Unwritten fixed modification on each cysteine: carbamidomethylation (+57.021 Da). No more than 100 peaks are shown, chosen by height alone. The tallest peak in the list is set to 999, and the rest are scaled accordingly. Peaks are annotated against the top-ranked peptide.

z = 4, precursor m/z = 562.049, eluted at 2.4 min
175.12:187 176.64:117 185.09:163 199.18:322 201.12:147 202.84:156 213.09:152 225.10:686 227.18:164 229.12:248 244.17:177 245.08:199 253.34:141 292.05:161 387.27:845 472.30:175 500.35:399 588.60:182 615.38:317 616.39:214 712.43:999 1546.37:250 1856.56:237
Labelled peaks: 175.12 (y1); 185.09 (PD-28 internal); 199.18 (LL-28 internal); 201.12 (LD-28 internal); 213.09 (PD internal); 225.10 (b2); 227.18 (LL internal); 229.12 (LD internal); 245.08 (DE internal); 387.27 (y3); 500.35 (y4); 615.38 (y5); 616.39 (y5+i); 712.43 (y6)
Top candidate: SHQGANHAIFLLDEPDIIVR, probability 0.90
Elemental formula: C100H157N29O30
Monoisotopic mass: 2244.1651 Da
Explained intensity: 76%
Bonds covered: 6 of 19
Observed mass: 2244.167 Da
Order not fixed by the main ion series: S1-H2, Q3-E14, I18-V19

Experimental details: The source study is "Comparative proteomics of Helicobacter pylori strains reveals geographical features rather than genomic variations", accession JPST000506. Conditions of this sample: organism: Helicobacter pylori. The protease here was trypsin.